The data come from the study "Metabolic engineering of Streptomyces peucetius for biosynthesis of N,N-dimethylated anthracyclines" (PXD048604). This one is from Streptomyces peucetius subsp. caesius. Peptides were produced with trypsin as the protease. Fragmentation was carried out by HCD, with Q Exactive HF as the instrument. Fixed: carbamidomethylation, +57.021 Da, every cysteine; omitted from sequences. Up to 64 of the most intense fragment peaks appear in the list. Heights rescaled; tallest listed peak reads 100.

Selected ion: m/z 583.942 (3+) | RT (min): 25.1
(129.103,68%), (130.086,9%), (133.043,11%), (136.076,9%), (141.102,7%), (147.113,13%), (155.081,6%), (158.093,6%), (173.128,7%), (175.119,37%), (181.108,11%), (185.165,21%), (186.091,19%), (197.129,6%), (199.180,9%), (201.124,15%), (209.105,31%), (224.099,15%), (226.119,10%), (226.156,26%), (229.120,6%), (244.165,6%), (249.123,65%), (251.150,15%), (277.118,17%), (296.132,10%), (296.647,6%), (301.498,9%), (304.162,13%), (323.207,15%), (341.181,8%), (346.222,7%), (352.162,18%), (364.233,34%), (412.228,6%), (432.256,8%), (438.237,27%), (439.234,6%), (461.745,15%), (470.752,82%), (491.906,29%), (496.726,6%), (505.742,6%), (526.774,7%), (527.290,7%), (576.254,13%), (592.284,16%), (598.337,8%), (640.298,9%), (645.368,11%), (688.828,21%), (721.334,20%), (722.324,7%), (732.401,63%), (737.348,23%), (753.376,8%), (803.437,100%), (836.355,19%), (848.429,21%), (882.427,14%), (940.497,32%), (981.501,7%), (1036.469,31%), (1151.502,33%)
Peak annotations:
| m/z | ion |
|---|---|
| 249.123 | a2 |
| 175.119 | y1 |
| 1151.502 | y9 |
| 1036.469 | y8 |
| 491.906 | y12^3 |
| 438.237 | PPKN[Deamidated] internal |
| 737.348 | y12^2 |
| 688.828 | y11^2 |
| 721.334 | y5 |
| 836.355 | y6 |
| 352.162 | y5-H2O^2 |
| 277.118 | b2 |
| 592.284 | y4 |
| 323.207 | PPK internal |
| 576.254 | y9^2 |
| 304.162 | y2 |
| 133.043 | imm C(cam) |
| 640.298 | y10^2 |
| 432.256 | y3 |
| 341.181 | PKN[Deamidated] internal |
| 158.093 | y1-NH3 |
| 296.647 | y4^2 |
ID: FEPPKN[Deamidated]SIDECKER
Assignment confidence: 0.99
Modifications: deamidation on N6; Chemical formula: C74H116N20O27S; Calculated monoisotopic mass: 1748.8040 Da; Cleavages seen: 11 of 13; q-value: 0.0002; Taxon: Streptomyces peucetius; Observed mass: 1748.804 Da; Order taken from the database: F1-E2, S7-I8